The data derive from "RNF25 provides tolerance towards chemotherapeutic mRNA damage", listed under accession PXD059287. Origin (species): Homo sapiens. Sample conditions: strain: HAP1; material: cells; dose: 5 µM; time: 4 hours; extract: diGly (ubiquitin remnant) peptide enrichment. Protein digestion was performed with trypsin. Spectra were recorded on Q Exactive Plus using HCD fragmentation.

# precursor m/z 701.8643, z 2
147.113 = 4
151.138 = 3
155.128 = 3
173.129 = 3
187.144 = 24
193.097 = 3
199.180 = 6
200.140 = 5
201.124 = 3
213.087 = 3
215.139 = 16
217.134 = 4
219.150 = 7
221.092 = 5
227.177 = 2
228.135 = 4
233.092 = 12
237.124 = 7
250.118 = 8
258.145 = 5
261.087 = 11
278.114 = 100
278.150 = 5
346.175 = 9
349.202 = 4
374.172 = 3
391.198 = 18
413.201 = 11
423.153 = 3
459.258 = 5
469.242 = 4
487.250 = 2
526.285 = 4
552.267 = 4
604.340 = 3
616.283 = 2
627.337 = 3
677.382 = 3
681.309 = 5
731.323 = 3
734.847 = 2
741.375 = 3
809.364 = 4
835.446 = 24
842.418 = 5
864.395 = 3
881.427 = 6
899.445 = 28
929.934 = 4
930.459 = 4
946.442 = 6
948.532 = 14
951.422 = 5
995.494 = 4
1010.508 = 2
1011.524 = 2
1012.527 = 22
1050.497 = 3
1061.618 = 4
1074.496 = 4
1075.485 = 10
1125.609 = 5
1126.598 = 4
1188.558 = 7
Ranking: {"YNILGTNTIM(+15.99)DK(+4.03)": "almost certain"}
PTMs: oxidation on M10 and a SILAC label on K12; Chemical formula: C60H95[2H]4N15O21S; Backbone bonds with an ion: 9 of 11; From protein: Heterogeneous nuclear ribonucleoprotein U (HNRNPU, Q00839)
Labelled peaks:
  151.138 y1
  187.144 internal TI-CO
  199.180 internal IL-CO
  200.140 internal NI-CO
  215.139 internal TI
  227.177 internal IL
  228.135 internal NI
  250.118 a2
  261.087 b2-NH3
  278.114 b2
  349.202 y3-CH4SO
  374.172 b3-NH3
  391.198 b3
  413.201 y3
  487.250 b4-NH3
  526.285 y4
  627.337 y5
  677.382 y6-CH4SO
  741.375 y6
  835.446 y8-CH4SO
  842.418 y7
  881.427 y8-H2O
  899.445 y8
  948.532 y9-CH4SO
  995.494 y9-NH3
  1012.527 y9
  1061.618 y10-CH4SO
  1125.609 y10